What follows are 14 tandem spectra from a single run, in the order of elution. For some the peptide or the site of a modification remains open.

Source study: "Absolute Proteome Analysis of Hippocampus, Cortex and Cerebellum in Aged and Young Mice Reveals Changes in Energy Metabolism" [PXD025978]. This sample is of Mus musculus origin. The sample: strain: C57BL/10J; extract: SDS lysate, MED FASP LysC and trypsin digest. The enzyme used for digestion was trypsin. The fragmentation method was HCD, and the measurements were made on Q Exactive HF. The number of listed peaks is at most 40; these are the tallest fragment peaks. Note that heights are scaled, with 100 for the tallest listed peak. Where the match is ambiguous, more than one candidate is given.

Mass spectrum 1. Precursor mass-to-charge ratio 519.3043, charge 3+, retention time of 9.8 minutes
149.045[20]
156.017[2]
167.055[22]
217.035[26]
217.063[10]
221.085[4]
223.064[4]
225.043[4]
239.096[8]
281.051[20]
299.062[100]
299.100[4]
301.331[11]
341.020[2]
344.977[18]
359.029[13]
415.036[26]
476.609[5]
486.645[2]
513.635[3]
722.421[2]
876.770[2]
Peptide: not identified

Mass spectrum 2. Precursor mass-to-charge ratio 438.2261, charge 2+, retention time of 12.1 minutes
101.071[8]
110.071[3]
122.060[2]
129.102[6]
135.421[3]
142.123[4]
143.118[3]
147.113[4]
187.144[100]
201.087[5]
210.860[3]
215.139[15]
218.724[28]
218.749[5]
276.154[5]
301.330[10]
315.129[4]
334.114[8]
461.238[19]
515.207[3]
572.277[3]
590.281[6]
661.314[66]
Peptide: TIAEANEK [fairly high, 90%]
Elemental formula: C36H62N10O15
Explained intensity: 73%
Backbone bonds with an ion: 5 of 7
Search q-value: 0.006
Residues whose order the peaks leave open: T1-I2, A5-N6
Assignments: 129.102 y1-H2O, 147.113 y1, 187.144 a2, 201.087 int(AE), 215.139 b2, 276.154 y2, 315.129 int(EAN), 461.238 y4, 590.281 y5, 661.314 y6

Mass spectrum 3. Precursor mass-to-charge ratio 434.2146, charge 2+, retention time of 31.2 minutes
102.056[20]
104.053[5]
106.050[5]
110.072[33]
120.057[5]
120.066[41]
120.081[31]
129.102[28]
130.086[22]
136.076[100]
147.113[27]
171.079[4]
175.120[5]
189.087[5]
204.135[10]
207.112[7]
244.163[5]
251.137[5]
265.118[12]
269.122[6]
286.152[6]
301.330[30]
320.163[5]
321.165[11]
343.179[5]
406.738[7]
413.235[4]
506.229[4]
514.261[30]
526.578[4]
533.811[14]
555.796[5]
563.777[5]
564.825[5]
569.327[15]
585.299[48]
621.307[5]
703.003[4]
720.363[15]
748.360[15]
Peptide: no peptide assigned

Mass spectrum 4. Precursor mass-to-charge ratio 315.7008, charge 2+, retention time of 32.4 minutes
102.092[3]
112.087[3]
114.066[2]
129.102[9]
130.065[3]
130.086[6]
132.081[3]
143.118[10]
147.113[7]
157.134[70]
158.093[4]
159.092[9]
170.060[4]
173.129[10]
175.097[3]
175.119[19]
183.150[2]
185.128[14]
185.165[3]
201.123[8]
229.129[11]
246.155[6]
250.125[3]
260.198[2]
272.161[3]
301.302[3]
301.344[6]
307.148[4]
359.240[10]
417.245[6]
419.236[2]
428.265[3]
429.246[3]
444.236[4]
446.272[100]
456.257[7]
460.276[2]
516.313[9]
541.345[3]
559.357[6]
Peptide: not identified

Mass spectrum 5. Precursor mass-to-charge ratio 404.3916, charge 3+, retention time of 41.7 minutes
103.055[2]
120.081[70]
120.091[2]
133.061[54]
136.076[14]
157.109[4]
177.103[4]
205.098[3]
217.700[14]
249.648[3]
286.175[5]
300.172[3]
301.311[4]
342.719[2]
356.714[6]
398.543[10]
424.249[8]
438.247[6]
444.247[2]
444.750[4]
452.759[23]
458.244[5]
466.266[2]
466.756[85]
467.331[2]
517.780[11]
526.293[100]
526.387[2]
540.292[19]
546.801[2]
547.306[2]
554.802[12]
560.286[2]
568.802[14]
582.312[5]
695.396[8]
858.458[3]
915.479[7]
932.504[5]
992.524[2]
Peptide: no confident match

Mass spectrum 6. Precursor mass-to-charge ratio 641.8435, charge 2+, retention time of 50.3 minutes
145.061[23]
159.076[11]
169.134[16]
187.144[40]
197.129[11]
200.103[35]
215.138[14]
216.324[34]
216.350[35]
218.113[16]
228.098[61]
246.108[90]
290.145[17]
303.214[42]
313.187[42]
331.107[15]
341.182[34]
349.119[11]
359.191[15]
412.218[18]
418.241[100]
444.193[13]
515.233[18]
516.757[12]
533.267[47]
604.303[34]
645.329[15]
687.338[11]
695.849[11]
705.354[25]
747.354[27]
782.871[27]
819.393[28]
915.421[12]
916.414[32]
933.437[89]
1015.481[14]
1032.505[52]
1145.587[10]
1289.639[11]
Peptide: unidentified

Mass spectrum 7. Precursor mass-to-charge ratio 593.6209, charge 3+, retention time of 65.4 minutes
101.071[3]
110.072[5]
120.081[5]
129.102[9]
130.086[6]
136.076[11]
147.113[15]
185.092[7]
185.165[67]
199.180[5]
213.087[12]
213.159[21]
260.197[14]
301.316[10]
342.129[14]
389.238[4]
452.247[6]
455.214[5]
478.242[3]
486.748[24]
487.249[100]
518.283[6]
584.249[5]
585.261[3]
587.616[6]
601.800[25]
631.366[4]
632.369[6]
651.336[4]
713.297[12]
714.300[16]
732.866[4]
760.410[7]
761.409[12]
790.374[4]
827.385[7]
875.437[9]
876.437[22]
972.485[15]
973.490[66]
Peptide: QADYVPSDQDLLRCR [fairly high, 90%]
Elemental formula: C74H119N23O26S
Explained intensity: 11%
Backbone bonds with an ion: 5 of 14
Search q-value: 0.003
Residues whose order the peaks leave open: Q1-A2, P6-D8, Q9-R15
Assignments: 101.071 a1, 136.076 imm Y, 452.247 y7++, 587.616 precursor-H2O+++, 601.800 y10++, 651.336 y11++, 732.866 y12++, 790.374 y13++
Probable co-eluting peptide: IVPDEIEEIK/2 at m/z 592.82, with 147.113 y1, 213.159 b2, 260.197 y2, 389.238 y3, 518.283 y4, 631.366 y5, 760.410 y6, 875.437 y7, 972.485 y8

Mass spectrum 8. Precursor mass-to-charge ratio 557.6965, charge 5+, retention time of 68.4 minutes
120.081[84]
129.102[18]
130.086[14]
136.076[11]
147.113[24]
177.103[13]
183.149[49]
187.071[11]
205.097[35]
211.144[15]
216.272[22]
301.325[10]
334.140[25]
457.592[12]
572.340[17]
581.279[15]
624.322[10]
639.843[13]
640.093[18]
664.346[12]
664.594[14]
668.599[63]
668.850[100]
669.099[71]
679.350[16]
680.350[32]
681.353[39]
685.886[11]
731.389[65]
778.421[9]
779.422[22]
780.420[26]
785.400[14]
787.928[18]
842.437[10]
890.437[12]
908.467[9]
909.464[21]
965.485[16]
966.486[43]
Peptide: unidentified

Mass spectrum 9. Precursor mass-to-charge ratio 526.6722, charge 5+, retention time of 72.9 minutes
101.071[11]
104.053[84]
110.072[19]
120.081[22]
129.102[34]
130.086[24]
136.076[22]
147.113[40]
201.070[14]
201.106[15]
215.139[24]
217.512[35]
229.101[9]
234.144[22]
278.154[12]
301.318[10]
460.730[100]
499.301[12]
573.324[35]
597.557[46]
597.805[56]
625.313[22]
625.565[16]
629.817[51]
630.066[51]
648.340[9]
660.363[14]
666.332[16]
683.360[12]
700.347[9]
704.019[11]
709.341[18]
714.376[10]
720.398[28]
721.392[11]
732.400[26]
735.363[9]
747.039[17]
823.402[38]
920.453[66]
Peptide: no peptide assigned

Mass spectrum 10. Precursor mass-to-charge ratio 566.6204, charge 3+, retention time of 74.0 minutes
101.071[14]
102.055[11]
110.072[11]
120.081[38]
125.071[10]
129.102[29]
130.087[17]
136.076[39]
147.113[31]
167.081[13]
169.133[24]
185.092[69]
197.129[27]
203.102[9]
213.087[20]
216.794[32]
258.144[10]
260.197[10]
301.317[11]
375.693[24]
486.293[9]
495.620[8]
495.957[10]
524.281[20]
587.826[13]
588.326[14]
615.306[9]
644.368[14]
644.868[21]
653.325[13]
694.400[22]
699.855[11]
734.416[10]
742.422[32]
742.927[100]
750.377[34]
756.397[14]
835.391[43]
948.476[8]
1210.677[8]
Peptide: STRVEFDLPEYSVR [fairly high, 85%]; anything else [very low, 15%]
Elemental formula: C75H116N20O25
Explained intensity: 27%
Backbone bonds with an ion: 4 of 13
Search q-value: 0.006
Residues whose order the peaks leave open: S1-D7, Y11-R14
Assignments: 102.055 imm E, 120.081 imm F, 136.076 imm Y, 375.693 y6++, 524.281 y4, 653.325 y5, 750.377 y6, 835.391 b7, 948.476 b8

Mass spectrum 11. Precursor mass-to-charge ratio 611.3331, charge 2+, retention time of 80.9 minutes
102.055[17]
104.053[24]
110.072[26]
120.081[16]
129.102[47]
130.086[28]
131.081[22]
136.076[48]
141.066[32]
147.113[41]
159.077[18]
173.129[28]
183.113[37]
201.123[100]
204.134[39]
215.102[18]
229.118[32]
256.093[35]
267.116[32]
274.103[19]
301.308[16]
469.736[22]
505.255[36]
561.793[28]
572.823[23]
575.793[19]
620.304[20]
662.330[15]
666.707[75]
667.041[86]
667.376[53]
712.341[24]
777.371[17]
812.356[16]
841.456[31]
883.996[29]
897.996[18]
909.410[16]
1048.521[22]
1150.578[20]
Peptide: no peptide assigned

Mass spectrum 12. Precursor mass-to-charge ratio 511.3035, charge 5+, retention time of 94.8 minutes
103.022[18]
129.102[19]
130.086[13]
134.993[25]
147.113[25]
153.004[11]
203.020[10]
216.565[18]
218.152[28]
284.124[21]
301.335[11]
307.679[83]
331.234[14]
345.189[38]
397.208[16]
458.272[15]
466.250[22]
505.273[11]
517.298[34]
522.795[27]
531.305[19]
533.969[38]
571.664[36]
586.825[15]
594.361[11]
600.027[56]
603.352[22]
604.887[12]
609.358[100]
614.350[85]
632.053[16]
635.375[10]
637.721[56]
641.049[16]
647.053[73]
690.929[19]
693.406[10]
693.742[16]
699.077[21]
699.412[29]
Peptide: unknown

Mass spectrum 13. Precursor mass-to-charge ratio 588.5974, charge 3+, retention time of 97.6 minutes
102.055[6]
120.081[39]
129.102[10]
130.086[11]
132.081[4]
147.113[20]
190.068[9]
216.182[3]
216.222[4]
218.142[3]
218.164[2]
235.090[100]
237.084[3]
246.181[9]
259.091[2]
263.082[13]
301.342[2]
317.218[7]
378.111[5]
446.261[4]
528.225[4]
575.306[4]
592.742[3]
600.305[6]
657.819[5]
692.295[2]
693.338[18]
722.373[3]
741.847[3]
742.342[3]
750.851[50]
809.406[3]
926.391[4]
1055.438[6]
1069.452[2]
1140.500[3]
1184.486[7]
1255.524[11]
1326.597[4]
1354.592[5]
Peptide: no peptide assigned

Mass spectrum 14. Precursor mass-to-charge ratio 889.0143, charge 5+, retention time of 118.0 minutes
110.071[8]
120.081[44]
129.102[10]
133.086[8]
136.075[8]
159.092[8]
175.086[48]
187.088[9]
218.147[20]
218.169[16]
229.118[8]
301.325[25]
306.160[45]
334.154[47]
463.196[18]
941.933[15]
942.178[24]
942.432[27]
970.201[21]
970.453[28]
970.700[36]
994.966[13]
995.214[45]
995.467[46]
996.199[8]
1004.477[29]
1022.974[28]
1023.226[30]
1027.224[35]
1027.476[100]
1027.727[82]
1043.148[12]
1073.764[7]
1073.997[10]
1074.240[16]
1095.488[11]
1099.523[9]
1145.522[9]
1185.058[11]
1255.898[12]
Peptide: no peptide assigned